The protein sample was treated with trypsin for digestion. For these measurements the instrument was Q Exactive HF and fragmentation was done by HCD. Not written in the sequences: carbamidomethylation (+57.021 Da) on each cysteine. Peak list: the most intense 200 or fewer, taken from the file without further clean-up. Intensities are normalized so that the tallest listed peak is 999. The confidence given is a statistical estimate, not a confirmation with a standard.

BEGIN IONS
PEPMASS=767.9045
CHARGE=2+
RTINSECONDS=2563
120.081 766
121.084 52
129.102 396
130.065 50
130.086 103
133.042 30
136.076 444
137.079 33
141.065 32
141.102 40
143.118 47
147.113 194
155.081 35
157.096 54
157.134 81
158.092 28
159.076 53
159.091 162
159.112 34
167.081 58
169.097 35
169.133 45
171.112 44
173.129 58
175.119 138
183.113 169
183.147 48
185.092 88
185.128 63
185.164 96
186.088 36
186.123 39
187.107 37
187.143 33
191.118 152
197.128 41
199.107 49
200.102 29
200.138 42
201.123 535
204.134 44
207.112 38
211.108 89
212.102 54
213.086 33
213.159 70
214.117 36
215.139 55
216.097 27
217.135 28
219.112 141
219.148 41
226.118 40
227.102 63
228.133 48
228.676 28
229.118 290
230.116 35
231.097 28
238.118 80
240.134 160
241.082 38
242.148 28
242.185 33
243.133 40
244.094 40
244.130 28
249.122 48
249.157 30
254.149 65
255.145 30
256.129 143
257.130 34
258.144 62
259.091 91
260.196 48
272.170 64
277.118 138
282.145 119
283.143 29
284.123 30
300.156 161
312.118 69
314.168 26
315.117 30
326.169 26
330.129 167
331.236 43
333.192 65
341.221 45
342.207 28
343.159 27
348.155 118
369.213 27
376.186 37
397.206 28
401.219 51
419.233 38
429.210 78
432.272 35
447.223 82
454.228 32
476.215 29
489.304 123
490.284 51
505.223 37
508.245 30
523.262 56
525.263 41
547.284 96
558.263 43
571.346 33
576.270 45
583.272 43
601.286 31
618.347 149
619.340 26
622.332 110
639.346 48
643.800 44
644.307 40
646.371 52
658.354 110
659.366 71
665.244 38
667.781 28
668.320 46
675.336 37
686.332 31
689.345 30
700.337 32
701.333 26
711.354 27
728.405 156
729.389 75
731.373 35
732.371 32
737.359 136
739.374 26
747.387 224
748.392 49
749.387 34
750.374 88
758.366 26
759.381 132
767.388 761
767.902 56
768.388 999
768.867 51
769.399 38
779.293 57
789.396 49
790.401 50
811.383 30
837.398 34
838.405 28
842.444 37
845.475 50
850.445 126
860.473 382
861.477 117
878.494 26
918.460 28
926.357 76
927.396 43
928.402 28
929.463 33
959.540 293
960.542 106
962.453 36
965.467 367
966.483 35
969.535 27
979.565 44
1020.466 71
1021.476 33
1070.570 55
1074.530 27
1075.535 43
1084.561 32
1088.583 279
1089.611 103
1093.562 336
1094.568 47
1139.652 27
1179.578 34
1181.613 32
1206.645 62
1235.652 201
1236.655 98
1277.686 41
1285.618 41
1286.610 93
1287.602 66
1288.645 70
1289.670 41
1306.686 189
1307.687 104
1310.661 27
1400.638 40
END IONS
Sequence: EVAFEVLEEGTALK
Confidence: 0.99
Formula: C69H111N15O24; Backbone bonds with an ion: 11 of 13; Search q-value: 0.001; Neutral mass: 1533.794 Da; Stretches of unproven order: E1-V2, G10-T11
Peak annotations:
  120.08 F immonium
  201.12 a2
  129.10 y1-H2O
  860.47 y8
  959.54 y9
  229.12 b2
  1088.58 y10
  747.39 y7
  1235.65 y11
  147.11 y1
  1306.69 y12
  300.16 b3
  191.12 internal-AF-CO
  618.35 y6
  219.11 internal-AF
  277.12 internal-FE
  489.30 y5
  282.15 b3-H2O
  348.16 internal-AFE
  861.48 y8 13C
  960.54 y9 13C
  1307.69 y12 13C
  130.09 y1-NH3
  1236.66 y11 13C
  185.16 internal-VL-CO
  259.09 internal-EE
  211.11 b2-H2O
  447.22 b4
  157.13 internal-AL-CO
  429.21 b4-H2O
  213.16 internal-VL
  185.13 internal-AL
  767.90 prec++
  1070.57 y10-H2O
  215.14 internal-LE-CO
  159.08 internal-GT
  121.08 F immonium 13C
  748.39 y7 13C
  260.20 y2
  249.12 internal-FE-CO
  143.12 internal-VA-CO
  576.27 b5
  171.11 internal-VA
  331.24 y3
  1289.67 y12-NH3
  243.13 internal-LE
  241.08 internal-EE-H2O
  675.34 b6
  376.19 internal-FEV
  242.19 y2-H2O
  141.07 internal-GT-H2O
  231.10 internal-EE-CO